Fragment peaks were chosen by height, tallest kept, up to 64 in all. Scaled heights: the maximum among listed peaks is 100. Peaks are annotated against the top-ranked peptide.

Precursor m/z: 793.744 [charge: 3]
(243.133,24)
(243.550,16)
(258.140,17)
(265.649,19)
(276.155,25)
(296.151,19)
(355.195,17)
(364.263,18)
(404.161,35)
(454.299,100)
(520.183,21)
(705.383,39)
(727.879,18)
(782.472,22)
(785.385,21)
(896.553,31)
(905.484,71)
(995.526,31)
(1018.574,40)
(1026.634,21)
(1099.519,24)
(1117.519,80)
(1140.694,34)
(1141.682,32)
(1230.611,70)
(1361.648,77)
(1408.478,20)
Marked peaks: 705.383 y7+, 905.484 y9+ +LS, 1018.574 y10+ +I, 1117.519 b9+, 1230.611 b10+ +L, 1361.648 b11+ +M, 265.649 y5-NH3++, 1099.519 b9-H2O+
Possible sequences:
#1 IFYHPETTQLMILSASEATVK: 90%
Molecular formula: C108H171N25O33S | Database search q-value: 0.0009 | Observed mass: 2378.210 Da

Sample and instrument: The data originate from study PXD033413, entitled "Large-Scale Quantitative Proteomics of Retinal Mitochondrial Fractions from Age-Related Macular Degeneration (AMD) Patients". The sample analysed here came from Homo sapiens. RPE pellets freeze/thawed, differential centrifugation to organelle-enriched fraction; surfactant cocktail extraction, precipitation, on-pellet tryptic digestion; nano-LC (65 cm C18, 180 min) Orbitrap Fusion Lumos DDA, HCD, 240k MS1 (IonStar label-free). Recorded for this sample: material: retinal pigment epithelium, organelle-enriched fraction; clinical group: no AMD (Minnesota Grading System stage 1). The peptides come from proteins digested with trypsin. Instrument used: Orbitrap Fusion Lumos.